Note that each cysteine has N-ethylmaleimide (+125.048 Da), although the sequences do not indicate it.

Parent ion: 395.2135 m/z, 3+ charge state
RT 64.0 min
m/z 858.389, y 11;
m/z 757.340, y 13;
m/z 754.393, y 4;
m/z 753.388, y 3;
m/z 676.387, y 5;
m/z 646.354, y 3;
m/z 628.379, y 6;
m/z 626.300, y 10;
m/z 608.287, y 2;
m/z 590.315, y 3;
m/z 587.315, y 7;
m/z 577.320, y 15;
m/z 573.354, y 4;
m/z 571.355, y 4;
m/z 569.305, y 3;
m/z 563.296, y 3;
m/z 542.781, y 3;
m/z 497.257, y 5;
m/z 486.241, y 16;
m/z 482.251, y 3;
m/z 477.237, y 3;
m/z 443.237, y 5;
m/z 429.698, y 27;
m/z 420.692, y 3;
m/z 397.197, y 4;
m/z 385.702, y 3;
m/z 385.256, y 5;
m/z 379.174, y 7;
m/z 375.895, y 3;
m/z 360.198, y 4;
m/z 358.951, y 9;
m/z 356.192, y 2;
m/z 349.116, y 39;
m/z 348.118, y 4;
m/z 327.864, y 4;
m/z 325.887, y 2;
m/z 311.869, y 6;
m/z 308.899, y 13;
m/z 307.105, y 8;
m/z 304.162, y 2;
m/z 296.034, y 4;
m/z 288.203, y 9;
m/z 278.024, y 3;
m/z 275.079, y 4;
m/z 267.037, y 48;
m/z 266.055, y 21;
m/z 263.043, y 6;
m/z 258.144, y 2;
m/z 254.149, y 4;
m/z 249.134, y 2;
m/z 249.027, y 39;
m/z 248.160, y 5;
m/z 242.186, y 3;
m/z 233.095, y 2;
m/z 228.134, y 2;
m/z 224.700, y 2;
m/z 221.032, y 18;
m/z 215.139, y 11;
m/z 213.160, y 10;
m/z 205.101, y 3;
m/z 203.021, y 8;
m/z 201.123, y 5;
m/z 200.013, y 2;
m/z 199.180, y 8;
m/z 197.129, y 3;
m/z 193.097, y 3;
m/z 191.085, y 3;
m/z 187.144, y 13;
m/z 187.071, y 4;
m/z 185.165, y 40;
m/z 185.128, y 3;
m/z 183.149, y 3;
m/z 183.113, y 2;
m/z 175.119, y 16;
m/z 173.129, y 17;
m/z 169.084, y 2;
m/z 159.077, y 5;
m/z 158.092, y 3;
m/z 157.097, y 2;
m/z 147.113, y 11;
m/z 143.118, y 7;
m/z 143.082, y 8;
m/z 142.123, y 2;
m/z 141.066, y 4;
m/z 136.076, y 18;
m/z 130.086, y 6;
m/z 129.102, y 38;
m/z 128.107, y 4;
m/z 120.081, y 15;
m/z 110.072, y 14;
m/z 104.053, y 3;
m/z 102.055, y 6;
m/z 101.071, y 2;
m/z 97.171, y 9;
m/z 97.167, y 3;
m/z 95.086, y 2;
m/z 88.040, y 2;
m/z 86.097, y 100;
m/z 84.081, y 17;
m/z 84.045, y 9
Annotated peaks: y1 at 175.119; y3 at 360.198; y4 at 497.257; y4 2+ at 249.134; y5 at 626.300; y6 at 757.340; y6 2+ at 379.174; y7 at 858.389; y7 2+ at 429.698; y8 2+ at 486.241; y9 2+ at 542.781; b2 at 213.160; y1-NH3 at 158.092; y5-H2O at 608.287; y7-H2O 2+ at 420.692; y8-H2O 2+ at 477.237; a2 at 185.165; immonium E-H2O at 84.045; immonium L/I at 86.097; immonium E at 102.055; immonium M at 104.053; immonium H at 110.072
Proposed sequence: VIITMEHNAR (0.99)
Theoretical neutral mass: 1182.6179 Da
Intensity explained: 34%
Bond coverage: 8 of 9
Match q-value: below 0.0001

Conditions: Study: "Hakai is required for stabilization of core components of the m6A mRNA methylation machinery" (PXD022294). The analysed material came from Drosophila melanogaster. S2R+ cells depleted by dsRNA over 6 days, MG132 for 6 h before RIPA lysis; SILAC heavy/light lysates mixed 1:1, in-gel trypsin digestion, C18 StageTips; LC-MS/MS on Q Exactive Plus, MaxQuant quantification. Experimental condition: strain: S2R+; material: cells; genotype: control knockdown (lacZ dsRNA). Cleavage enzyme: trypsin. Run on Q Exactive Plus, fragmented with HCD.